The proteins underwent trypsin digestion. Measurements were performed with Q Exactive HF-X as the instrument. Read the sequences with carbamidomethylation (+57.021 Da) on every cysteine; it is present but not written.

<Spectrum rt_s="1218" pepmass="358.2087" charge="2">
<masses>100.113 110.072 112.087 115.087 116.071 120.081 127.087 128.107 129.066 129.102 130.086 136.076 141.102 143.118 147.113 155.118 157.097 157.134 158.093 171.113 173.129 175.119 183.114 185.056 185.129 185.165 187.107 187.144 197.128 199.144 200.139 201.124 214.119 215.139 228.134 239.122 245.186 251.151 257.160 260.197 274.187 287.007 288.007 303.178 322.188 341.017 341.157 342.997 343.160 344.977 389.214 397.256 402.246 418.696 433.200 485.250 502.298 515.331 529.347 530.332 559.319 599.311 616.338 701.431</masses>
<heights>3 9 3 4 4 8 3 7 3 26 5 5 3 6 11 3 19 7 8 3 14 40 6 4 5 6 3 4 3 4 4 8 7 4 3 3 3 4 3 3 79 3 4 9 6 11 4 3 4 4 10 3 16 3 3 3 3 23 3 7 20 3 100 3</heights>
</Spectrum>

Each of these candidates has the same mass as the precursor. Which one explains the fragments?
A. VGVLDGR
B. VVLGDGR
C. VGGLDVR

Pick C, VGGLDVR. The b and y ions that match come to 4 for A, 3 for B and 8 for C.

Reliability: 0.99
Annotation: 112.087 = imm. R-NH3; 129.102 = a2; 143.118 = int GL-CO; 157.097 = b2; 158.093 = y1-NH3; 171.113 = int GL; 175.119 = y1; 214.119 = b3; 228.134 = int GGL; 257.160 = y2-NH3; 274.187 = y2; 343.160 = int GGLD; 389.214 = y3; 502.298 = y4; 559.319 = y5; 599.311 = y6-NH3; 616.338 = y6